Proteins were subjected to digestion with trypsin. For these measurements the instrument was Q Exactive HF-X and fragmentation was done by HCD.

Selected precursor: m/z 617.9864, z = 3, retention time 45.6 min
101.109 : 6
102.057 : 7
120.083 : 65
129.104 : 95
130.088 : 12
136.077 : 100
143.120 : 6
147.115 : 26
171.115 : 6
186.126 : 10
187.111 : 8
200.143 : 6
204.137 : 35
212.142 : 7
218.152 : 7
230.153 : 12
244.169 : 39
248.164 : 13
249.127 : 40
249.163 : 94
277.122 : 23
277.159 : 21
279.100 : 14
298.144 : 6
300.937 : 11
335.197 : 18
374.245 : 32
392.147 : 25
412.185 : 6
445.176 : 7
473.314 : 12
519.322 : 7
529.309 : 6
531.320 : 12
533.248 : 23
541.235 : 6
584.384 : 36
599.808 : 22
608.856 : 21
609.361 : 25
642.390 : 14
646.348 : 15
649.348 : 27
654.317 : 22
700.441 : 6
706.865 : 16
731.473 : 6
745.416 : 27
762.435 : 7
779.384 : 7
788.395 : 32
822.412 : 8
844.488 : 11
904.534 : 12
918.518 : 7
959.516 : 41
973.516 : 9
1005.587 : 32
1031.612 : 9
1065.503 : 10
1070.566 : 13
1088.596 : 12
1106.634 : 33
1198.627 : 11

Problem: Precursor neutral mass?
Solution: Result 1850.937 Da; calc: (m/z − 1.00728) × 3.

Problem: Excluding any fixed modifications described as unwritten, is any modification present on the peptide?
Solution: No modification to report.

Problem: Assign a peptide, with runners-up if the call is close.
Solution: {"YIYDVGAGDHEIAISTK": "99%"}

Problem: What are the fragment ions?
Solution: 101.109 [imm. K]; 102.057 [imm. E]; 129.104 [y1-H2O]; 130.088 [y1-NH3]; 136.077 [imm. Y]; 147.115 [y1]; 230.153 [y2-H2O]; 248.164 [y2]; 249.163 [a2]; 277.159 [b2]; 335.197 [y3]; 519.322 [y5]; 599.808 [y12 2+]; 649.348 [y13 2+]; 654.317 [b5]; 706.865 [y14 2+]; 779.384 [y15-H2O 2+]; 788.395 [y15 2+]; 1070.566 [y10]; 1198.627 [y12]
Apparently also in the isolation window: KTTGFNIVGLGK, charge 2, m/z 617.87; its peaks: 204.137 [y2]; 374.245 [y4]; 473.314 [y5]; 700.441 [y7]; 904.534 [y9]; 918.518 [b9]; 1005.587 [y10]; 1106.634 [y11]